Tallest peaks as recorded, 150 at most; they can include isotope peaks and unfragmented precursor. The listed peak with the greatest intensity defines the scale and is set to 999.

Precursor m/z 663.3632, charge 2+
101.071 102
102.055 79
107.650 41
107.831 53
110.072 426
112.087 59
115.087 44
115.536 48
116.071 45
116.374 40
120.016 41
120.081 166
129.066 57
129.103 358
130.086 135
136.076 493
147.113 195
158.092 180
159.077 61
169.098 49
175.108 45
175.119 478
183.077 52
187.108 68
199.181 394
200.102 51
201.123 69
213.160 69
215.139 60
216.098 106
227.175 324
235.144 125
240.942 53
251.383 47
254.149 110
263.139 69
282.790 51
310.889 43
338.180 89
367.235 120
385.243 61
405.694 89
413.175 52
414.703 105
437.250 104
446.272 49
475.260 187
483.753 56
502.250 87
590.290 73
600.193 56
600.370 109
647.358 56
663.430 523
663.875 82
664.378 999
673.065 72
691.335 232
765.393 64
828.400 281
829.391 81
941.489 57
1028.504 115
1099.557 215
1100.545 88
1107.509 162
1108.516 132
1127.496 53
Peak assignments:
| m/z | ion |
|---|---|
| 101.071 | imm(Q) |
| 110.072 | imm(H) |
| 112.087 | imm(R-NH3) |
| 158.092 | y1-NH3 |
| 159.077 | internal-AS |
| 175.119 | y1 |
| 199.181 | a2 |
| 200.102 | internal-QA |
| 201.123 | internal-SL |
| 227.175 | b2 |
| 338.180 | internal-SLH |
| 367.235 | b4-H2O |
| 385.243 | b4 |
| 405.694 | y7-H2O^2 |
| 414.703 | y7^2 |
| 475.260 | y4 |
| 590.290 | y5 |
| 691.335 | y6 |
| 828.400 | y7 |
| 941.489 | y8 |
| 1028.504 | y9 |
| 1099.557 | y10 |
Peptide: ILASLHTDQATR
Estimated probability: 0.99
Molecular formula: C56H96N18O19; Theoretical neutral mass: 1324.7099 Da; Precursor mass error: +1.5 ppm; Intensity explained: 40%; Source protein: GTP pyrophosphokinase (L490_3554, A0ABR4RIX5); Species: Bordetella bronchiseptica; Precursor neutral mass: 1324.712 Da

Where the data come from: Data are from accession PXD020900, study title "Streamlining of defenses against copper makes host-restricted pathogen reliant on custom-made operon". The sample under study is from Bordetella bronchiseptica. Experimental condition: material: cells; medium: Stainer-Scholte medium. The proteins were cleaved with trypsin. The instrument was Q Exactive.